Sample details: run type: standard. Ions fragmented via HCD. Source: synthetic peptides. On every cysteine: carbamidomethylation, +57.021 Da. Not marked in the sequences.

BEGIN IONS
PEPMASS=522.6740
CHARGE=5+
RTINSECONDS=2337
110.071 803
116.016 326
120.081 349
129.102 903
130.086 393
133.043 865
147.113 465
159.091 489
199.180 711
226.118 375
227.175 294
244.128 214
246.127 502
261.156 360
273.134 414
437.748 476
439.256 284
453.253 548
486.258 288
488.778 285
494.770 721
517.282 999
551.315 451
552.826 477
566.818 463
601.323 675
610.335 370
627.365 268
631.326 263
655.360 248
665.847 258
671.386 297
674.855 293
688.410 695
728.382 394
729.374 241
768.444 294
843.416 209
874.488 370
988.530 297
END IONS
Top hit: LLQHYLHAGVSECLNWSRALNK
Probability correct: 99%
Mods: only the fixed ones
Chemical formula: C116H181N35O32S
Precursor mass error: +0.1 ppm
Cleavages seen: 14 of 21
Residues whose order the peaks leave open: Q3-Y5, A8-G9, S17-L20
Marked peaks:
- Imm-H, 110.071
- y1-H2O, 129.102
- y1-NH3, 130.086
- Imm-C(cam), 133.043
- y1, 147.113
- Imm-W, 159.091
- a2, 199.180
- b2, 227.175
- y2-NH3, 244.128
- y2, 261.156
- y7++, 437.748
- b7++, 453.253
- y8-NH3++, 486.258
- y8++, 494.770
- b9++, 517.282
- y9++, 551.315
- b10++, 566.818
- b11-H2O++, 601.323
- b11++, 610.335
- a5, 627.365
- y10++, 631.326
- b5, 655.360
- b12-H2O++, 665.847
- y6-NH3, 671.386
- b12++, 674.855
- y6, 688.410
- b6, 768.444
- y7, 874.488
- y8, 988.530